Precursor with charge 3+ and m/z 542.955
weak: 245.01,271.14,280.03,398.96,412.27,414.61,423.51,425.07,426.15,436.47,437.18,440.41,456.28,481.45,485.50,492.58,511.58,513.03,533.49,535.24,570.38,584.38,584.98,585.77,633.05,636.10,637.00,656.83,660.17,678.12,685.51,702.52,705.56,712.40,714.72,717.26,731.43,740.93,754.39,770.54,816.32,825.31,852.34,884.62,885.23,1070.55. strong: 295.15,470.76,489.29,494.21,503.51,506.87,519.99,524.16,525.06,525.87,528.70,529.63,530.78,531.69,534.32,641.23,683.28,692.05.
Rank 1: FPTLVSHQEQLEAK
Certainty: 0.99
Formula: C73H115N19O23 | Calculated mass: 1625.8413 Da | Cleavages seen: 8 of 13
Assigned peaks:
295.15: y5^2
494.21: y13^3
519.99: b9^2
641.23: y11^2 or b11^2
692.05: y12^2
584.98: y10^2
584.38: b10^2
423.51: y7^2
705.56: b12^2
245.01: b2
717.26: y6
731.43: y13-H2O^2
570.38: y5-H2O

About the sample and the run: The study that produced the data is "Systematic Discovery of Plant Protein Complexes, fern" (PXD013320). Source species: Ceratopteris richardii. Sample conditions: run type: fraction series; material: frond extract; extract: native extract, size exclusion chromatography. Protease: trypsin. Analysis was carried out on Orbitrap Fusion. The fragment scans are low resolution (about ±0.5 m/z).